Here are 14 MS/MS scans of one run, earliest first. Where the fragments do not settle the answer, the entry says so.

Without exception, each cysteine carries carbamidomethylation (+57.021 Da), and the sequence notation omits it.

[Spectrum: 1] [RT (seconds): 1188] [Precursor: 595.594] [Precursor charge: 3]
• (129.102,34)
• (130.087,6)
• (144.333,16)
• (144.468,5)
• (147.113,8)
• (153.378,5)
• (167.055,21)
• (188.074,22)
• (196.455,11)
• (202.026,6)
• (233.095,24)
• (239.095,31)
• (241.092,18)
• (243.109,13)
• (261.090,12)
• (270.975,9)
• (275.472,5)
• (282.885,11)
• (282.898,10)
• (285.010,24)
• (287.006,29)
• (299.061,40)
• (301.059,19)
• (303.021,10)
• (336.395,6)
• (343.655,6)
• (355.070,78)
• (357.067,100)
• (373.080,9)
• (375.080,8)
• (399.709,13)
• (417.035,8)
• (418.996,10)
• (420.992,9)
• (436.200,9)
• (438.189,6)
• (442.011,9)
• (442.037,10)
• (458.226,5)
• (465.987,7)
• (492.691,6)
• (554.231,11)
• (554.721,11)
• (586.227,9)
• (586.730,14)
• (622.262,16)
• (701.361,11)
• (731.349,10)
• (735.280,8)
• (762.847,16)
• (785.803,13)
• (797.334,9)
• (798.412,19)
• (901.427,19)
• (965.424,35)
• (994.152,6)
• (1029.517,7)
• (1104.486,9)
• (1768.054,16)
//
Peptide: no reliable match
Measured neutral mass: 1783.760 Da

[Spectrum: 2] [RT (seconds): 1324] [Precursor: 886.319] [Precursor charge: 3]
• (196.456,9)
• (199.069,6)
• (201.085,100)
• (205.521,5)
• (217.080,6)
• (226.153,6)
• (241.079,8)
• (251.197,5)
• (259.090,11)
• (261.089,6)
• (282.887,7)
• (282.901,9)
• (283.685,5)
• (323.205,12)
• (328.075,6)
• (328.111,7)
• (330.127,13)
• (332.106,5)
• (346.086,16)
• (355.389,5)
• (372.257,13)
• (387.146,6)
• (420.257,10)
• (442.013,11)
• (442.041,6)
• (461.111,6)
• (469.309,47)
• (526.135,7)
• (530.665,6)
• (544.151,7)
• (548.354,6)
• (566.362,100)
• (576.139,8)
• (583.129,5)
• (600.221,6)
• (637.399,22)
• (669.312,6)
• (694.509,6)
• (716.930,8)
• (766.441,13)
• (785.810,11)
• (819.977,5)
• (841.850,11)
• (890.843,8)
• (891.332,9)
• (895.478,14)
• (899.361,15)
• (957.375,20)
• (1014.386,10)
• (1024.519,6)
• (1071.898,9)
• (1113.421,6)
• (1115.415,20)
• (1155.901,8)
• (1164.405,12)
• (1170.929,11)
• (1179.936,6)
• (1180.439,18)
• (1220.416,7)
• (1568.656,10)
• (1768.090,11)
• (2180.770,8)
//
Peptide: unassigned
Measured neutral mass: 2655.935 Da

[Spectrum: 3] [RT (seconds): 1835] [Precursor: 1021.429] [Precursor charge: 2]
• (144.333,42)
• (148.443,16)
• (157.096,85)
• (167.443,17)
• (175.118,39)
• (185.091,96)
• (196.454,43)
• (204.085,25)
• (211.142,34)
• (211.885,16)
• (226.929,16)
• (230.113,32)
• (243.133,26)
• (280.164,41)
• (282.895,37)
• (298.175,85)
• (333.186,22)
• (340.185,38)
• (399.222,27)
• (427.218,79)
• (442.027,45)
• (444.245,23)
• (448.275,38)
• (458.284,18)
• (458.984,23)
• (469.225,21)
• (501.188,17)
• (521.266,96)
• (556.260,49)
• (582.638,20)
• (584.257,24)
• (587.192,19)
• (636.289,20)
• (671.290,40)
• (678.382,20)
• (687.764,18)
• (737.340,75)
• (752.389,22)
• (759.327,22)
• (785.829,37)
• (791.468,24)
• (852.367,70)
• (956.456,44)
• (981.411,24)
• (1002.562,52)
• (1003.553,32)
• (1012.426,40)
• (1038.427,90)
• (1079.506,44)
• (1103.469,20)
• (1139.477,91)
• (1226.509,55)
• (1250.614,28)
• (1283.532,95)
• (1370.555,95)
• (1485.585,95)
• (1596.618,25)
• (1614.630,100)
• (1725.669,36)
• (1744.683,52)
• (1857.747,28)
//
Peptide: unknown
Measured neutral mass: 2040.843 Da

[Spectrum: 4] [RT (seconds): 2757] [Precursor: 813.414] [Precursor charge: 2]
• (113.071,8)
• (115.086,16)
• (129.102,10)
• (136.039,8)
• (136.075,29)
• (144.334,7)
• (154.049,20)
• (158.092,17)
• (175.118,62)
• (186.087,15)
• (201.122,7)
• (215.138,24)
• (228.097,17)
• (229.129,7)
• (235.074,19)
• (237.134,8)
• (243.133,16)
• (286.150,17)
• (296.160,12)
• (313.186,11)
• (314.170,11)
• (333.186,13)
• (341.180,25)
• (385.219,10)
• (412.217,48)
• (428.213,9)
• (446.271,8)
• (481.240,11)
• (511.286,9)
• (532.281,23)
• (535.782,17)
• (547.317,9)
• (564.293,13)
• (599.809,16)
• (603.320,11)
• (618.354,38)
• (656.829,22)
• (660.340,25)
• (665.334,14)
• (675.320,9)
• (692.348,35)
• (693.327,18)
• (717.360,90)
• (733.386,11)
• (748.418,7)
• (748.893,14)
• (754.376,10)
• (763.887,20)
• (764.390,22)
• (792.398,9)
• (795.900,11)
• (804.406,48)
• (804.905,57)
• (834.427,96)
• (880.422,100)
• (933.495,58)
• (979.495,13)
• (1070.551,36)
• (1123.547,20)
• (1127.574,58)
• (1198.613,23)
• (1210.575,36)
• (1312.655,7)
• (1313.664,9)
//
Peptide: none found
Measured neutral mass: 1624.813 Da

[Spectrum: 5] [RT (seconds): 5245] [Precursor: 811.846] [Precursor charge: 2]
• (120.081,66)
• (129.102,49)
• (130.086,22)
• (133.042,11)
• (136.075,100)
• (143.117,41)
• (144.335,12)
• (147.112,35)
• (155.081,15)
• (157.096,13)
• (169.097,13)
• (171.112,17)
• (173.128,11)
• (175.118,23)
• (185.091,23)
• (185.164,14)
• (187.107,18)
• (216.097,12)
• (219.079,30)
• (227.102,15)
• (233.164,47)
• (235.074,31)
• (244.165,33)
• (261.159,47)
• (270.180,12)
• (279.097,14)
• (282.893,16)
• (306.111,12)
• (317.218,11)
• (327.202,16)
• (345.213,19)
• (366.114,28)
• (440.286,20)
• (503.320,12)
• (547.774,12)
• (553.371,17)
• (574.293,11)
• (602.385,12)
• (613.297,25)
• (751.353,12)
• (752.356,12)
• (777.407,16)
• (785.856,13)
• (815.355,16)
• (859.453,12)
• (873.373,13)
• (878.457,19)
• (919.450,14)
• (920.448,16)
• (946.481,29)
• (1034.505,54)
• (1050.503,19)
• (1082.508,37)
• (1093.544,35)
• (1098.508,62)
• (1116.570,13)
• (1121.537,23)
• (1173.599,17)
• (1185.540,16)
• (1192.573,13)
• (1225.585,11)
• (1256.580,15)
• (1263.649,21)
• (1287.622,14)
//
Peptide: none found
Measured neutral mass: 1621.677 Da

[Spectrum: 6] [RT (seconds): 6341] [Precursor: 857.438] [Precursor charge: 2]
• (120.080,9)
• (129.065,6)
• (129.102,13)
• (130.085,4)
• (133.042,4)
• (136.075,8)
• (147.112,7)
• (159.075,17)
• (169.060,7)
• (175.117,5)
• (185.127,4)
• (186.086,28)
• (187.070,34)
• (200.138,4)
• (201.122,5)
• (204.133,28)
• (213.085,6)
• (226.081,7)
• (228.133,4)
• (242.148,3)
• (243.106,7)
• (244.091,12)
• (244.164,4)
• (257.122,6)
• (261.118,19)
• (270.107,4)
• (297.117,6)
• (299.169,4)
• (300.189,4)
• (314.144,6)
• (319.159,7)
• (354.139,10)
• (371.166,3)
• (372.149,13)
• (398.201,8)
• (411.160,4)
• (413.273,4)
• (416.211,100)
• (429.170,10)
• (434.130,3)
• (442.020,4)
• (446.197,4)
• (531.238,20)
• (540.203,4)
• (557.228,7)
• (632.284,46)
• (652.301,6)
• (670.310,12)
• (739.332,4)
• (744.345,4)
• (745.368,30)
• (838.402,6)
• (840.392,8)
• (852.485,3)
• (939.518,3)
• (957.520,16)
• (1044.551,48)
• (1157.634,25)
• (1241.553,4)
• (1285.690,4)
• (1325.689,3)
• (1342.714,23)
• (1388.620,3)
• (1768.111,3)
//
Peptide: DAGQGQLSVLITDPDGK
Probability correct: 0.90
Mods: none
Chemical formula: C72H120N20O28
Share of listed intensity explained: 85%
Measured neutral mass: 1712.861 Da
Ions assigned:
416.21 → y4
1044.55 → y10
632.28 → y6
187.07 → b2
745.37 → y7
186.09 → internal-GQ
204.13 → y2
1157.63 → y11
1342.71 → y13
531.24 → y5
159.08 → a2
957.52 → y9
372.15 → b4
129.10 → y1-18
670.31 → b7
244.09 → b3
429.17 → b5
354.14 → b4-18
398.20 → y4-18
557.23 → b6
147.11 → y1
169.06 → b2-18
243.11 → internal-GQG
319.16 → y3
226.08 → b3-18
129.07 → internal-AG
838.40 → b9-18
314.14 → internal-QGQ
257.12 → internal-AGQ
652.30 → b7-18
213.09 → internal-DP
201.12 → internal-LS
540.20 → b6-17
411.16 → b5-18
300.19 → internal-LSV
299.17 → internal-GQL
413.27 → internal-LSVL
739.33 → b8-18
1285.69 → y12
270.11 → internal-PDG
130.09 → y1-17
1325.69 → y13-17
371.17 → internal-GQGQ
242.15 → internal-QL

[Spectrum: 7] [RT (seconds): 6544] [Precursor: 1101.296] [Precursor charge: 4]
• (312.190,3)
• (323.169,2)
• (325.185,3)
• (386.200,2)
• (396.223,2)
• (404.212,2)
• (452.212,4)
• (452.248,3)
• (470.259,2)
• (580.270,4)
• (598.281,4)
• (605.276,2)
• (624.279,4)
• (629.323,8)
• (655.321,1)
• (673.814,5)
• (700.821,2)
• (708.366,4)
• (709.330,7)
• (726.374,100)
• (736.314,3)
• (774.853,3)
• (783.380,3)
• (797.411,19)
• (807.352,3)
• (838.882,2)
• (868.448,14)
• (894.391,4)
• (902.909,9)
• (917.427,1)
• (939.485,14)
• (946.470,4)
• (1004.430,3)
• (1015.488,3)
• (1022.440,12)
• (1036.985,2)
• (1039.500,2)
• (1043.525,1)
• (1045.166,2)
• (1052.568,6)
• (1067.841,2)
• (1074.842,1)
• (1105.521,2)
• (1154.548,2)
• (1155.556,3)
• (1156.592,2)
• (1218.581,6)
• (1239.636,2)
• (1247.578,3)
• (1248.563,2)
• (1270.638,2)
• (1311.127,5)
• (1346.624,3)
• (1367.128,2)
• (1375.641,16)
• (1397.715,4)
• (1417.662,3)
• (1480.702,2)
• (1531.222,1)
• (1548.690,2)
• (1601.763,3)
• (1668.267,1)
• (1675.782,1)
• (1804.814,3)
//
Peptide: no confident match
Measured neutral mass: 4401.155 Da

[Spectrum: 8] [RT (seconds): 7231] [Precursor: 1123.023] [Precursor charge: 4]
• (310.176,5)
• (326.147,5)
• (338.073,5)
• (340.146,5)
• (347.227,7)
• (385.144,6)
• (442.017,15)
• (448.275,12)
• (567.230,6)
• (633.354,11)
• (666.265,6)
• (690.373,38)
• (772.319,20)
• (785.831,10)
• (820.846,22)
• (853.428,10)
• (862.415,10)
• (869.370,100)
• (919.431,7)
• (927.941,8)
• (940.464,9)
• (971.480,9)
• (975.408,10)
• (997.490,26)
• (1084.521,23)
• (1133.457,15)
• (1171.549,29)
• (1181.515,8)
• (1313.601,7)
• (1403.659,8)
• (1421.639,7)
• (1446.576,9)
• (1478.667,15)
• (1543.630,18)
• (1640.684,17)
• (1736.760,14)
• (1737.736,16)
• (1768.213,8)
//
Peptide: not identified
Measured neutral mass: 4488.063 Da

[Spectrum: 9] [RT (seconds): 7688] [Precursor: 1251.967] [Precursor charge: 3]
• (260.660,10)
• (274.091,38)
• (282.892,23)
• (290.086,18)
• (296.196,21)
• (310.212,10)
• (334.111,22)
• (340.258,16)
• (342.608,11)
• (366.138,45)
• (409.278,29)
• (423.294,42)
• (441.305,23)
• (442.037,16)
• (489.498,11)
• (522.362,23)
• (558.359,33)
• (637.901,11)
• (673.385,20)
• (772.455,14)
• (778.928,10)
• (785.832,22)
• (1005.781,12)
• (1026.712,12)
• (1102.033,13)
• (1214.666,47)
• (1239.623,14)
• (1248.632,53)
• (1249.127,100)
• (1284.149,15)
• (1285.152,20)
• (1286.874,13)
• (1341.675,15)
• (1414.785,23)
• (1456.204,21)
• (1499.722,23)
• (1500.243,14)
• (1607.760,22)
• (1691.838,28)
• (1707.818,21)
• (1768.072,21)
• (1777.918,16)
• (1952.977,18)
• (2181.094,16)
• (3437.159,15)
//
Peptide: no peptide assigned
Measured neutral mass: 3752.879 Da

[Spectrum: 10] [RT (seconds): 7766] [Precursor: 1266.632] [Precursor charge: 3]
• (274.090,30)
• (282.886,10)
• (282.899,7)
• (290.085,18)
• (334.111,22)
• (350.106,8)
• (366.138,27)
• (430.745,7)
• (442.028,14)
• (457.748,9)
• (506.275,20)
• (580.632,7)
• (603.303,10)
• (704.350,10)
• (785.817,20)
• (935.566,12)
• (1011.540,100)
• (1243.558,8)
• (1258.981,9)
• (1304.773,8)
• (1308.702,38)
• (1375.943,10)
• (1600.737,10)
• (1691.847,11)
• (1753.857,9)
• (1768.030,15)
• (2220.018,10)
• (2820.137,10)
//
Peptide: not identified
Measured neutral mass: 3796.874 Da

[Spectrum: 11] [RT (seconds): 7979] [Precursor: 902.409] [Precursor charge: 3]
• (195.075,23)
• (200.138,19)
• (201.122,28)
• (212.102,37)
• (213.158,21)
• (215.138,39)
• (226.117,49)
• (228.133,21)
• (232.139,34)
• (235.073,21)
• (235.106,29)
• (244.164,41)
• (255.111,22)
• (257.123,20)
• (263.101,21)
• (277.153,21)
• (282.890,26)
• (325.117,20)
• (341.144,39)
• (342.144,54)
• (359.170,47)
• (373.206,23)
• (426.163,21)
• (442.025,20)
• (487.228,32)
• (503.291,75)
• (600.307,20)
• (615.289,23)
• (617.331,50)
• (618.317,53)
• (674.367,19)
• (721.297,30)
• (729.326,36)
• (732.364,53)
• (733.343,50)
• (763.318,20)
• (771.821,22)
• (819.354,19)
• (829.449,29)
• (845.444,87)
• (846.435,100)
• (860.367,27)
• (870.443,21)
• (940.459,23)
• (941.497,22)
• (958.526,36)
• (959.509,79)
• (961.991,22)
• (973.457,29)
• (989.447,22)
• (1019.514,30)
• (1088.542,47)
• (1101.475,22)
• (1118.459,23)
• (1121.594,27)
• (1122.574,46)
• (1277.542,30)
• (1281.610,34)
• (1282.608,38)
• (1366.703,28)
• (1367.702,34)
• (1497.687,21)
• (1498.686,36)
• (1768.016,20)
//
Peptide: unassigned
Measured neutral mass: 2704.205 Da

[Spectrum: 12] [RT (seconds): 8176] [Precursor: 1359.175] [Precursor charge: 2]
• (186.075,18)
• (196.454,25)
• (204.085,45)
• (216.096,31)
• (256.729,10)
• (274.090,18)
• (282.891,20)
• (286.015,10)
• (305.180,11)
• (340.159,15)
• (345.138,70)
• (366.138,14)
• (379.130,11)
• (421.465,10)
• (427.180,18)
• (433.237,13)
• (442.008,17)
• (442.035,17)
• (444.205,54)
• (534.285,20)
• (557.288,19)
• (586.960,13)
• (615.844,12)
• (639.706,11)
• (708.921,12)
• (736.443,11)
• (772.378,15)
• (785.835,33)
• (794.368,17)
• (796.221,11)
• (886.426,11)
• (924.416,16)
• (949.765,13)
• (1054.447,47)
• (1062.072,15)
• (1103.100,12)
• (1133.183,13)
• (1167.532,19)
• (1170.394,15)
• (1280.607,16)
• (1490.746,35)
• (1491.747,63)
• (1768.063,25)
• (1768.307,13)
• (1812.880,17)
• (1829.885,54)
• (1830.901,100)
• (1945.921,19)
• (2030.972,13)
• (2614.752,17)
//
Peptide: DVCQCISYASPGPHVFLVVSRLGR
Probability correct: 0.35
Alternatives: KLEAESNDM(+15.99)QEQIADLQAQIADLK 0.05
More than one sequence is compatible with the scan.
Measured neutral mass: 2716.335 Da
Ions assigned under the best match:
2030.97 → b18

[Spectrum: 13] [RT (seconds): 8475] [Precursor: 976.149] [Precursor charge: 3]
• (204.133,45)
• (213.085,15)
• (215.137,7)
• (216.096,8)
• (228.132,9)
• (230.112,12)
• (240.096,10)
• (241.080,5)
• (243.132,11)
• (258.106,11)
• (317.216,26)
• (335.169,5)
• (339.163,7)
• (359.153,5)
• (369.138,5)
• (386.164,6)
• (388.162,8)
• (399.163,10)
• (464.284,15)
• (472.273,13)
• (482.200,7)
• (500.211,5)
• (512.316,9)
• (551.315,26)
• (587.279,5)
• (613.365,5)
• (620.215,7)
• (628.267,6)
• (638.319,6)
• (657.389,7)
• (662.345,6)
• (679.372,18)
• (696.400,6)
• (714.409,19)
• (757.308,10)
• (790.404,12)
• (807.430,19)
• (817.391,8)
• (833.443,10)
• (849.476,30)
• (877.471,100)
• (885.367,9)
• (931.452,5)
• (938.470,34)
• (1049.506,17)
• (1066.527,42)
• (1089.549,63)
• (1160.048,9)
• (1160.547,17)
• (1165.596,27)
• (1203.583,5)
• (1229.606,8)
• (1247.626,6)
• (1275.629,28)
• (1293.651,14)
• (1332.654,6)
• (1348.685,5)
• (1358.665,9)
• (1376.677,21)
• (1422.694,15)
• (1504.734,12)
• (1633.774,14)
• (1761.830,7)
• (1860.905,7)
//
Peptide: no confident match
Measured neutral mass: 2925.425 Da

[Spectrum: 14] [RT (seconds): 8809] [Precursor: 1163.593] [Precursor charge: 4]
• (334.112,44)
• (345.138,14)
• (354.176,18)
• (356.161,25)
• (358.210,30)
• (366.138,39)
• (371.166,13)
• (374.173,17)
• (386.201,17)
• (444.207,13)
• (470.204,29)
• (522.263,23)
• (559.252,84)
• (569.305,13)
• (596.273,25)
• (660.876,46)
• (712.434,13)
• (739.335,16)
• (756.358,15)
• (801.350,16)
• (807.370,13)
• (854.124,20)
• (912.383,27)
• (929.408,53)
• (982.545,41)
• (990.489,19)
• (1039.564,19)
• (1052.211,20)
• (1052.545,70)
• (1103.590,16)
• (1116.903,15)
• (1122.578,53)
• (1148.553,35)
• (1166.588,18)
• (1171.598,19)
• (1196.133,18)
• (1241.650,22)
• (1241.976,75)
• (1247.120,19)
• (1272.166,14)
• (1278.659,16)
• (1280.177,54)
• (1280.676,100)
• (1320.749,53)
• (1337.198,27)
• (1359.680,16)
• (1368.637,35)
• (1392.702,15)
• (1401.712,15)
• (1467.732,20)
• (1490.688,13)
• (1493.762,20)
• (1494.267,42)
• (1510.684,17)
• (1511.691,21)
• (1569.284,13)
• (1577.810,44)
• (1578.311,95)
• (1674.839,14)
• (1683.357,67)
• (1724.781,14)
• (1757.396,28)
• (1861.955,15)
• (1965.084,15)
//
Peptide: no peptide assigned
Measured neutral mass: 4650.343 Da

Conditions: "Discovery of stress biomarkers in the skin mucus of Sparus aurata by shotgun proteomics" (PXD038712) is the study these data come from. The sample was taken from Sparus aurata. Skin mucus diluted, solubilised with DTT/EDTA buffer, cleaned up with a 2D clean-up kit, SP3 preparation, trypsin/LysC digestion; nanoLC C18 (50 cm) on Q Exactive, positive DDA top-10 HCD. Recorded for this sample: material: skin mucus; treatment: hypoxia. Peptides were generated by digestion with trypsin. MS/MS acquired on Q Exactive.